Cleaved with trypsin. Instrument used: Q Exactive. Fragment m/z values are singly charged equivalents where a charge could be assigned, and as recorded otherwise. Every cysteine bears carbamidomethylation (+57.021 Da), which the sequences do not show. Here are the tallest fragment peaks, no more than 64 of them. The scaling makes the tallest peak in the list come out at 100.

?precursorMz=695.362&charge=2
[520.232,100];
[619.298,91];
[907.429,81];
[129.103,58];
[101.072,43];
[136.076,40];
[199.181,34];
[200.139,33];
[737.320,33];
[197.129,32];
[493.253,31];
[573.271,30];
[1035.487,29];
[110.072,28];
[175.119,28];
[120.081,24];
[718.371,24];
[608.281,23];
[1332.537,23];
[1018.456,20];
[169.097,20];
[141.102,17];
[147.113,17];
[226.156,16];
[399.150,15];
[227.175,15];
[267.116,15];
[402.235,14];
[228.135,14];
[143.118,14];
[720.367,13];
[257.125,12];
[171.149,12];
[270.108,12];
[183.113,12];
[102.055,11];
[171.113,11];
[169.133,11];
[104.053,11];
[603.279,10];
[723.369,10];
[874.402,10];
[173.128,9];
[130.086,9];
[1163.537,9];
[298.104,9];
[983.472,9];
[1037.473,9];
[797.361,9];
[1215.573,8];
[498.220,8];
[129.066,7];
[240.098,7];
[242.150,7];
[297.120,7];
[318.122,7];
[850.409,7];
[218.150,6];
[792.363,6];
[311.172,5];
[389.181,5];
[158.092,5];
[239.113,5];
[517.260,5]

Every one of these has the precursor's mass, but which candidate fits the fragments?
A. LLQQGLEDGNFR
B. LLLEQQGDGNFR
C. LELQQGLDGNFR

Answer: A (LLQQGLEDGNFR). Matched b and y ions: 9 for A, 5 for B and 3 for C.

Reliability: 99%
Peak annotations: 175.119: y1 +R; 493.253: y4 +GNF; 608.281: y5 +D; 737.320: y6 +E; 850.409: y7 +L; 907.429: y8 +G; 1035.487: y9 +Q; 1163.537: y10 +Q; 227.175: b2 +LL; 158.092: y1-NH3; 1018.456: y9-NH3; 573.271: y10-H2O(2+); 199.181: a2; 101.072: imm(Q); 102.055: imm(E); 120.081: imm(F)